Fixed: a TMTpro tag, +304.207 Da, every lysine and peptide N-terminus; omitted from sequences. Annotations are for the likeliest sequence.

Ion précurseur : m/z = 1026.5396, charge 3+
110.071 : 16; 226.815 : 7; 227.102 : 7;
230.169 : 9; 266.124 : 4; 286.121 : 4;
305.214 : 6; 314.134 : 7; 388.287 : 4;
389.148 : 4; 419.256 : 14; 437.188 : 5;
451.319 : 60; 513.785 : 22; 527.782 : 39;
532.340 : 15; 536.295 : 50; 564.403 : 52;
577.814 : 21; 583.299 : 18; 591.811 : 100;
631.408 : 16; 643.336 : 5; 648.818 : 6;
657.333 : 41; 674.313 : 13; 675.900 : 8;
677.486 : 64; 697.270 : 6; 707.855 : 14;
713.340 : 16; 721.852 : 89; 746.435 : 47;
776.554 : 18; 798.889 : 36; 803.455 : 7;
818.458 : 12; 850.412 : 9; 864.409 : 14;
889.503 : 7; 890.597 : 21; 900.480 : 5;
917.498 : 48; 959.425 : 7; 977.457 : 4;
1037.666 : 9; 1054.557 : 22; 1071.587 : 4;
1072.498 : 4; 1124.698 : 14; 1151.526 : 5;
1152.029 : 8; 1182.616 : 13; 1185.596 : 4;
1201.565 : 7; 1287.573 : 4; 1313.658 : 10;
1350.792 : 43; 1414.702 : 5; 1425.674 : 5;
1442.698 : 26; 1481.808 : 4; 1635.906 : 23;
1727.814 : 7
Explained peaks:
y1	451.319
y2	564.403
y3	677.486
y4	776.554
y5	890.597
y6	1037.666
y7	1124.698
y9	1350.792
y9++	675.900
y12	1635.906
y12++	818.458
b1	419.256
b2	532.340
b3	631.408
b4	746.435
b5	803.455
b6	917.498
b7	1054.557
b7++	527.782
b8	1182.616
b8++	591.811
b9	1313.658
b9++	657.333
b10	1442.698
b10++	721.852
b12++	798.889
b13	1727.814
b13++	864.409
b15++	977.457
b18++	1151.526
b6-NH3	900.480
b8-NH3++	583.299
b9-NH3++	648.818
b10-NH3	1425.674
b10-NH3++	713.340
a6	889.503
a10	1414.702
internal-EP	227.102
internal-HQ	266.124
internal-PGM	286.121
internal-PES	314.134
internal-QME	389.148
internal-GNHQ	437.188
internal-PESFNV	674.313
imm(H)	110.071
cleaved tag	305.214
b18++ M+1	1152.029
Proposed sequence: NIVDGNHQMEPGMPESFNVLLK 0.99
Modifications: only the fixed ones | Elemental formula: C123[13C]14H219N31[15N]4O40S2 | Matched intensity: 85% | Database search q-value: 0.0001 | Observed mass: 3076.597 Da | Order taken from the database: P11-G12, P14-E15

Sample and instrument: The proteins were cleaved with trypsin. Measured on Orbitrap Fusion Lumos.